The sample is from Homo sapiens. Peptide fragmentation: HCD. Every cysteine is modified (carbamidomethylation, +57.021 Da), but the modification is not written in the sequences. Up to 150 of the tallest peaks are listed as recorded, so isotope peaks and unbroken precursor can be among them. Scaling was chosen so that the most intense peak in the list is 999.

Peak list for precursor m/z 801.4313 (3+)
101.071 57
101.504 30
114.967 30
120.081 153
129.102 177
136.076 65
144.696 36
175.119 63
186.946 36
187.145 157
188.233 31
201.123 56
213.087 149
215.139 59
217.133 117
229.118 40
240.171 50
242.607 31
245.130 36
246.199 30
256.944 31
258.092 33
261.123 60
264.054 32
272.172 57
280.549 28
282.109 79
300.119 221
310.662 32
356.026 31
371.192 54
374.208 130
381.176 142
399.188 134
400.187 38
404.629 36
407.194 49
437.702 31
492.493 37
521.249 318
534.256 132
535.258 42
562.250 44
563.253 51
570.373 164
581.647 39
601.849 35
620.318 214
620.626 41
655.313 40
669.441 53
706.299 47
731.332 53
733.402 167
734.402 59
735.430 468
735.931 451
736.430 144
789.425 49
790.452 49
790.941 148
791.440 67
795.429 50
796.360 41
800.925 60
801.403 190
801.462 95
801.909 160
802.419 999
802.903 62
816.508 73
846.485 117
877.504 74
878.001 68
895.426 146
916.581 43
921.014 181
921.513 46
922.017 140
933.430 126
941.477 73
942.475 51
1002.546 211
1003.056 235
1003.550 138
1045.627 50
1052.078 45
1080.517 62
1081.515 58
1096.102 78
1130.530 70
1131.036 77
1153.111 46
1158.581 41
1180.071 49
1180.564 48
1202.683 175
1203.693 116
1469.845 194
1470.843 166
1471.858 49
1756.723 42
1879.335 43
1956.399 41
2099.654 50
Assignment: PDSVYSGVQPGIGTEVFVGKIPR, secure
Modifications: none | Calculated mass: 2401.2642 Da | Mass error: +3.3 ppm | Share of listed intensity explained: 50% | Bonds covered: 14 of 22 | Protein match: Heterogeneous nuclear ribonucleoprotein R (HNRNPR, O43390) | Position in protein: 152-174 | Organism: Homo sapiens | Neutral mass: 2401.272 Da
Annotation: [(175.119, "y1"), (272.172, "y2"), (570.373, "y5"), (669.441, "y6"), (816.508, "y7"), (1202.683, "y11"), (601.849, "y11 2+"), (1469.845, "y14"), (735.430, "y14 2+"), (877.504, "y17 2+"), (921.014, "y18 2+"), (1002.546, "y19 2+"), (1052.078, "y20 2+"), (1153.111, "y22 2+"), (213.087, "b2"), (300.119, "b3"), (399.188, "b4"), (562.250, "b5"), (706.299, "b7"), (933.430, "b9"), (790.452, "y15-H2O 2+"), (790.941, "y15-NH3 2+"), (282.109, "b3-H2O"), (381.176, "b4-H2O"), (371.192, "a4"), (534.256, "a5"), (795.429, "parent-H2O 3+"), (201.123, "int(EV-CO)"), (229.118, "int(EV)"), (407.194, "int(VYSG)"), (101.071, "Imm-Q"), (120.081, "Imm-F"), (136.076, "Imm-Y"), (400.187, "b4 isotope"), (535.258, "a5 isotope"), (735.931, "y14 2+ isotope"), (736.430, "y14 2+ 2nd isotope"), (791.440, "y15-NH3 2+ isotope"), (878.001, "y17 2+ isotope"), (921.513, "y18 2+ isotope"), (1003.056, "y19 2+ isotope"), (1003.550, "y19 2+ 2nd isotope"), (1203.693, "y11 isotope"), (1470.843, "y14 isotope"), (1471.858, "y14 2nd isotope")]